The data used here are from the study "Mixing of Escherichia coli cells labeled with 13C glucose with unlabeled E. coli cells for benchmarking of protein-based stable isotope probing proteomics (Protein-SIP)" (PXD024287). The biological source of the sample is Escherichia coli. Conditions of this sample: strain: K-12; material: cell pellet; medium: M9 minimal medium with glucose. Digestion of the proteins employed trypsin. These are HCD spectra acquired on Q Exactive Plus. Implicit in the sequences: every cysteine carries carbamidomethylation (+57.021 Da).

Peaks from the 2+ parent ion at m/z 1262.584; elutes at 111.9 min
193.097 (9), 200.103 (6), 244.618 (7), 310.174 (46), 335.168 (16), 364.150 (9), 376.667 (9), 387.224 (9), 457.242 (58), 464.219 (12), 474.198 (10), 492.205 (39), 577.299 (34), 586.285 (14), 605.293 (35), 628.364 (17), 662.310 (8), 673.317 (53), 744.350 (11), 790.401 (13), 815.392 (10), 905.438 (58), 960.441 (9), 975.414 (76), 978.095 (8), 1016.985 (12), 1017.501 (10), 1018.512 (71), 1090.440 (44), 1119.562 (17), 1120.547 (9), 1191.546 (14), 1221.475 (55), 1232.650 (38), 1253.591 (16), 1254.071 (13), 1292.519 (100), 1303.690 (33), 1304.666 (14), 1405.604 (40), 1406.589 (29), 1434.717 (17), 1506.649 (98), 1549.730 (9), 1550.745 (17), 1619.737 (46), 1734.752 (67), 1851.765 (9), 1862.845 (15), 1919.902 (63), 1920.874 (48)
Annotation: 200.103 b3, 310.174 y2, 364.150 SEF internal, 457.242 y3, 474.198 b5-H2O, 492.205 b5, 586.285 y4, 605.293 b6, 662.310 b7, 673.317 y5, 744.350 y6, 790.401 b8, 815.392 y7, 905.438 b9, 960.441 y17^2, 975.414 y8, 1016.985 y18^2, 1018.512 b10, 1090.440 y9, 1119.562 b11, 1191.546 y21^2, 1221.475 y10, 1232.650 b12, 1253.591 p-H2O^2, 1254.071 p-NH3^2, 1292.519 y11, 1303.690 b13, 1405.604 y12, 1434.717 b14, 1506.649 y13, 1549.730 b15, 1550.745 b15 isotope, 1619.737 y14, 1734.752 y15, 1862.845 y16, 1919.902 y17, 1920.874 b19-H2O
Plausible peptides:
1. AAGYELGKDITLAMDCAASEFYK	90%
Molecular formula: C111H170N26O37S2 | Matched intensity: 87% | Bonds covered: 19 of 22 | Protein match: Enolase (eno, P0A6Q1) | Residues: 232-254 | Organism: Escherichia coli | Neutral mass: 2523.153 Da